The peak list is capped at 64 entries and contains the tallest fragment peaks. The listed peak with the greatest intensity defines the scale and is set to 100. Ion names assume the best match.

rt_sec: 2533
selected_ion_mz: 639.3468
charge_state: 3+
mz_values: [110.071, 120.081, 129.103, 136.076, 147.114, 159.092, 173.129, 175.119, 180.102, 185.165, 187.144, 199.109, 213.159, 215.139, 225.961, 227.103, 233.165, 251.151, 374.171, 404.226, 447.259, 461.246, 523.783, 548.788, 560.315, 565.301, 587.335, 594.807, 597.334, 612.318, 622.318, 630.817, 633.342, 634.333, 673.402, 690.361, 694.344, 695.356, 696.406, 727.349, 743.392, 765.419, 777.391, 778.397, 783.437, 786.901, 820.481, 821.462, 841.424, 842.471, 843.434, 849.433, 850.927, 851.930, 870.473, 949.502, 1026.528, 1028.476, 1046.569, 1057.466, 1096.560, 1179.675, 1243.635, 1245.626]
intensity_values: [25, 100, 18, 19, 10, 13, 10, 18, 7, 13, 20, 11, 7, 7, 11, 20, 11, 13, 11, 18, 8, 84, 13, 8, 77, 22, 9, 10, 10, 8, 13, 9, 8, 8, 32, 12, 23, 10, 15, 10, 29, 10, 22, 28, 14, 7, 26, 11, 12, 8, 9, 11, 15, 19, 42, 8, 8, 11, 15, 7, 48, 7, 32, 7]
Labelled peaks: 175.12 [y_1]; 404.23 [y_4]; 461.25 [y_5]; 560.32 [y_6]; 673.40 [y_7]; 820.48 [y_8]; 949.50 [y_9]; 1046.57 [y_10]; 523.78 [y_10++]; 597.33 [b_5]; 696.41 [b_6]; 783.44 [b_7]; 870.47 [b_8]; 1096.56 [b_10]; 548.79 [b_10++]; 1243.64 [b_11]; 622.32 [b_11++]; 765.42 [b_7-H2O]; 842.47 [a_8]; 633.34 [precursor-H2O+++]; 185.17 [int LV-CO]; 199.11 [int PT]; 213.16 [int LV]; 227.10 [int PE]; 374.17 [int PEF]; 120.08 [imm(F)]
Possible identities: {"RPTELVSSPEFIVGGATR": "99%"}
Modified residues: none
Formula: C84H138N24O27
Calculated monoisotopic mass: 1915.0163 Da
Precursor error: +1.2 ppm
Share of listed intensity explained: 57%
Observed mass: 1915.019 Da

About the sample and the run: Species: Scophthalmus maximus. The sample: material: liver lipid droplets; time: 48 hours post-injection; treatment: PBS injection (control). The digesting enzyme was trypsin. Instrument = Q Exactive HF; fragmentation = HCD.